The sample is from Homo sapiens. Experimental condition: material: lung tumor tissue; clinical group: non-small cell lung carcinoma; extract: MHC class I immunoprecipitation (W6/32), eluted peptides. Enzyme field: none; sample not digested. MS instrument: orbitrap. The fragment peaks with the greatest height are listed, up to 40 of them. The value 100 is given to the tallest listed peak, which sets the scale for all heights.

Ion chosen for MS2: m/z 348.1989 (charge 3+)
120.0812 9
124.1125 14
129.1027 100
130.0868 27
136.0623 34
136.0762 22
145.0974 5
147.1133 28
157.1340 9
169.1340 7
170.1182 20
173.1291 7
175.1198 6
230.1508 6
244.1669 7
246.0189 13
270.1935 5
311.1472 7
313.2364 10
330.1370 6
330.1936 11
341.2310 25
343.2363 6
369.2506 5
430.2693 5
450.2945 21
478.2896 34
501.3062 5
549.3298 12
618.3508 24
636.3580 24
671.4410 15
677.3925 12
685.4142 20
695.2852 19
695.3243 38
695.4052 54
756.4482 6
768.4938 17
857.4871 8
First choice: RLAHASIM[Oxidation]K
Confidence in the match: confident
PTMs: oxidation on M8; Explained intensity: 47%; Bonds covered: 6 of 8; Protein's organism: Homo sapiens; Precursor neutral mass: 1041.575 Da
Fragment annotation:
129.1027,y(1)-H2O
130.0868,y(1)-NH3
147.1133,y(1)
230.1508,y(2)-CH4SO
270.1935,b(2)
313.2364,a(3)
341.2310,b(3)
343.2363,y(3)-CH4SO
430.2693,y(4)-CH4SO
450.2945,a(4)
478.2896,b(4)
501.3062,y(5)-CH4SO
549.3298,b(5)
618.3508,b(6)-H2O
636.3580,b(6)